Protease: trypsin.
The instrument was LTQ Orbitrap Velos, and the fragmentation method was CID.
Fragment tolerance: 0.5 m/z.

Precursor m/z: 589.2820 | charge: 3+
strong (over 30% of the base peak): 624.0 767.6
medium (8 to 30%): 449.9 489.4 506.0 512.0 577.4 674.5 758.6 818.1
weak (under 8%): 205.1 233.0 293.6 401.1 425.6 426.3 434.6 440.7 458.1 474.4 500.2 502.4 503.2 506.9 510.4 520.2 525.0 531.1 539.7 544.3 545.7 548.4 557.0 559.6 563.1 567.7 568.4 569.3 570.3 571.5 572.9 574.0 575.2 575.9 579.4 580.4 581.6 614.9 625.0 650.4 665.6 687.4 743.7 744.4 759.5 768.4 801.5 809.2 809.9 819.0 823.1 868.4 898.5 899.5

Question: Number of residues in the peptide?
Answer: Its length is 17 residues.

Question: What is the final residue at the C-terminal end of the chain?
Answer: Lysine, K.

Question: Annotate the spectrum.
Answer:
y5 489.4
y7 +TP 687.4
y8 +G 744.4
y10 +PG 898.5
y10 2+ 449.9
y13 2+ +PHN 624.0
y14 2+ +T 674.5
y15 2+ +W 767.6
y16 2+ +T 818.1
b2 +MT 233.0
b4 +WT 520.2
b7 +PHN 868.4
y6-H2O 568.4
y15-H2O 2+ 758.6
b9 2+ or y15 3+ 512.0
y10 iso1 899.5

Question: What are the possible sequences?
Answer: MTWTPHNPGGTPPTSGK
Est. probability: 99%

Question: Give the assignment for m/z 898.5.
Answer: The peak at m/z 898.5 belongs to y10, i.e. the last 10 residues (PGGTPPTSGK), charge 1+.